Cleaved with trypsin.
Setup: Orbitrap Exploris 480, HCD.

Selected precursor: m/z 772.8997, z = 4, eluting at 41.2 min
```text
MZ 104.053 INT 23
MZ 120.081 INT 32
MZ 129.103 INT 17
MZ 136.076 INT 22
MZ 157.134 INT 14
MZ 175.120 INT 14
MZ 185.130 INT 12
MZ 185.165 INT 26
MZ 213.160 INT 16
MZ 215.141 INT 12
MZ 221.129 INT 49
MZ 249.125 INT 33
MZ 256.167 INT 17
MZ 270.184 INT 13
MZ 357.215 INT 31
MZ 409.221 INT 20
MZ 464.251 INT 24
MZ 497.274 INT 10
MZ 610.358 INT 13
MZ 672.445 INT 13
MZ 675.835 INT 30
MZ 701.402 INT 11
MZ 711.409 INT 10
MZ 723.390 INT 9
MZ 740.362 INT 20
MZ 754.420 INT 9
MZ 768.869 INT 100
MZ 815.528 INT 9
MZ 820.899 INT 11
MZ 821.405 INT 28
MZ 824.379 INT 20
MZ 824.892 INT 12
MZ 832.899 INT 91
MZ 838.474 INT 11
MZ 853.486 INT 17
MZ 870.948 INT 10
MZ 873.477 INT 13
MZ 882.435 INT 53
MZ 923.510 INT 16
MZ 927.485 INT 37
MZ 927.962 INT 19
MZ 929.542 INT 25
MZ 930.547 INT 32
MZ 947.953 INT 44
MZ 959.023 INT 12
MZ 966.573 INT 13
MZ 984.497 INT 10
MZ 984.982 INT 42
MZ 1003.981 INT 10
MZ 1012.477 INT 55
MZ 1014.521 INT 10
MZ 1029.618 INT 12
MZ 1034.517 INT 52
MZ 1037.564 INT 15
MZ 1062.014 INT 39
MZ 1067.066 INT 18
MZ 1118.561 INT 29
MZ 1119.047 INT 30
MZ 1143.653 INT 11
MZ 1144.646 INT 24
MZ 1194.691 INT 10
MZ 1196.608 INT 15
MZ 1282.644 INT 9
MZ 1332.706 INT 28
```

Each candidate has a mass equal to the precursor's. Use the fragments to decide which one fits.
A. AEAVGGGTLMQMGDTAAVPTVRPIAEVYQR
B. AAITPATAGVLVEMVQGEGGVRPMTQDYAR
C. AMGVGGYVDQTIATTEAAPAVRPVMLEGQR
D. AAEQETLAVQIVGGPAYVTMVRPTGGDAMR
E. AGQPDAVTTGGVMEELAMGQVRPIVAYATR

B
Matching b and y ions: 1 for A, 19 for B, 1 for C, 1 for D and 2 for E.

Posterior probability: 99%
Interpreted peaks: 104.053 (M immonium), 136.076 (Y immonium), 157.134 (int(AI-CO)), 175.120 (y1), 185.130 (int(AI)), 185.165 (int(VL-CO)), 213.160 (int(VL)), 215.141 (int(IT)), 256.167 (b3), 270.184 (int(GVL)), 357.215 (b4), 409.221 (y3), 497.274 (int(PATAGV)), 675.835 (y12^2), 740.362 (y13^2), 754.420 (b9), 768.869 (y14^2), 824.379 (y15-NH3^2), 832.899 (y15^2), 853.486 (b10), 882.435 (y16^2), 947.953 (y17^2), 966.573 (b11), 1012.477 (y18^2), 1062.014 (y19^2), 1118.561 (y20^2), 1194.691 (b13), 1196.608 (y22^2), 1282.644 (y24^2)